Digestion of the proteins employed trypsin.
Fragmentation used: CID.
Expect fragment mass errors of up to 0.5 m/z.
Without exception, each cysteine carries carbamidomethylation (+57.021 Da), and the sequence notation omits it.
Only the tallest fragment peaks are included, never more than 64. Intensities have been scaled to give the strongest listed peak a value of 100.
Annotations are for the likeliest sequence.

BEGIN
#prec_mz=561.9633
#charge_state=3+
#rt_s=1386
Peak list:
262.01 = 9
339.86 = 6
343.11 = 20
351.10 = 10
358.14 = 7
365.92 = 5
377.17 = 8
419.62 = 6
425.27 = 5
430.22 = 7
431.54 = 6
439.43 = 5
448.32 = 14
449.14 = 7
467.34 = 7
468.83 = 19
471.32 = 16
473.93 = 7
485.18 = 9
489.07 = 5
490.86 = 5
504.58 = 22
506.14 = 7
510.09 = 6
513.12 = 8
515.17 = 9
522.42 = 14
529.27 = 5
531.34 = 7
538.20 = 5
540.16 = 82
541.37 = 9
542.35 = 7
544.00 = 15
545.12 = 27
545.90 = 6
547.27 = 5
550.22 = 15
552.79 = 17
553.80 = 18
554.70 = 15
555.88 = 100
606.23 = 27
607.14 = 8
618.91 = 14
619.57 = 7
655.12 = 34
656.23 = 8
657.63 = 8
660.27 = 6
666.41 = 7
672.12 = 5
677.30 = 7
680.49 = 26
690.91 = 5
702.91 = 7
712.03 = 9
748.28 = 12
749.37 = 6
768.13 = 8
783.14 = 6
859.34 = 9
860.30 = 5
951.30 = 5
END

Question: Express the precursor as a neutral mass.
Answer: 1682.868 Da, i.e. (m/z − 1.00728) × 3.

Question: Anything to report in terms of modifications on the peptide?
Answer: No reportable modification.

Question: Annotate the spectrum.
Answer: y_2 262.01; y_3 377.17; y_4 448.32; b_10^2 468.83; b_11^2 504.58; b_6 538.20; b_12^2 540.16; parent-H2O^3 555.88; y_6 606.23; y_6+i 607.14; b_14^2 618.91; y_7-NH3 660.27; b_7 666.41; y_7 677.30; y_15^2 680.49; b_16^2 712.03; y_8 748.28; y_8+i 749.37; y_9-NH3 859.34; y_9-NH3+i 860.30

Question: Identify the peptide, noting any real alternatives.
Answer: KVPVGGQAAQAAGTADSR, probability 99%

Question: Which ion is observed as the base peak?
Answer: Peak m/z 555.88 -> parent-H2O^3: the whole peptide after loss of water.

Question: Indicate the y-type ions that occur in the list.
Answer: y2, y3, y4, y6, y7, y8 and y15.

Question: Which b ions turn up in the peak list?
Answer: b6, b7, b10, b11, b12, b14 and b16.

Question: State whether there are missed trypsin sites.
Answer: The enzyme failed to cut after K1, giving a count of 1.